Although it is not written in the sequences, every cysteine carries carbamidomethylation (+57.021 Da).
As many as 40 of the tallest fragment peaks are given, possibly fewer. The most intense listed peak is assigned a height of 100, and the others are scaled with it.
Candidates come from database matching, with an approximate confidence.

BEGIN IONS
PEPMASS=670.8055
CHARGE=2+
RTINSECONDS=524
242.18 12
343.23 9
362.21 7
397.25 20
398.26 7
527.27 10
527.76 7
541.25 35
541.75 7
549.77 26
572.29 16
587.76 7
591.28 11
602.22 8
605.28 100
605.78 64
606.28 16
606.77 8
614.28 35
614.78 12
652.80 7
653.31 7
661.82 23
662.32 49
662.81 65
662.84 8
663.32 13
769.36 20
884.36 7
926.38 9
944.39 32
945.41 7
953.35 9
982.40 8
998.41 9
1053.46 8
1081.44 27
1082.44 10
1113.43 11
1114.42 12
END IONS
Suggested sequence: KVDNDENEHQL
Confidence: confident, 99%
PTMs: none | Chemical formula: C54H85N17O23 | Theoretical neutral mass: 1339.6004 Da | Precursor mass error: -3.0 ppm | Cleavages seen: 7 of 10 | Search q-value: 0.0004 | From protein: Nucleophosmin (NPM1, P06748) | Location: 32-42 | Taxon: Homo sapiens | Residues whose order the peaks leave open: K1-V2, E6-E8
Assignments:
ion	m/z
b10(2+)	605.28
b9(2+)	541.25
b8	944.39
b9	1081.44
p-18(2+)	661.82
y6	769.36
y3	397.25
b5	572.29
y2-18	242.18
y9	1113.43
b9 M+1	1082.44
y8	998.41
b3	343.23
b8-18	926.38
a9	1053.46
b8 M+1	945.41
y7	884.36
y3 M+1	398.26

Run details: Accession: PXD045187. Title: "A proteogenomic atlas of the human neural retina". Source organism: Homo sapiens. Recorded for this sample: material: neural retina; clinical group: healthy (no visual impairment). Digestion enzyme: chymotrypsin. Data were collected on timsTOF Pro 2. MS2 resolution: low (0.5 m/z tolerance).